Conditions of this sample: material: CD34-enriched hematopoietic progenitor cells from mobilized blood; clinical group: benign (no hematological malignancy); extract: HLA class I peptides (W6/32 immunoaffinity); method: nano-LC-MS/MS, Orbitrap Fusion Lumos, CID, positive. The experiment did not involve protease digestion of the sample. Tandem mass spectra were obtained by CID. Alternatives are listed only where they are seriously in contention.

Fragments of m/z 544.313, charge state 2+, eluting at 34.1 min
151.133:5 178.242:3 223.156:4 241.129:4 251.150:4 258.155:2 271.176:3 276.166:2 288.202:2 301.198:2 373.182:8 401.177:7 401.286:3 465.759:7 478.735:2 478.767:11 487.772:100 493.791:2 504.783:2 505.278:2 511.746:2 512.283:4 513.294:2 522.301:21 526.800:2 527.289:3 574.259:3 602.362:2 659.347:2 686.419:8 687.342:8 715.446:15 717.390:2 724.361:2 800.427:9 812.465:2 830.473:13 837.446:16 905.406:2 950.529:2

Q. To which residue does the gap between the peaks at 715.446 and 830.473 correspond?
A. They sit 115.027 apart, and that matches aspartate (D) (residue mass 115.027).

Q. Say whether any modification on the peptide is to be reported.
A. No modification to report.

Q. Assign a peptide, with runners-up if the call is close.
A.
#1 TRDSNIIRL | confident

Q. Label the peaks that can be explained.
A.
288.20	y2
401.29	y3
715.45	y6
830.47	y7
493.79	y8^2
258.16	b2
373.18	b3
574.26	b5
687.34	b6
800.43	b7
478.77	b8^2
271.18	y2-NH3
812.47	y7-H2O
241.13	b2-NH3
659.35	a6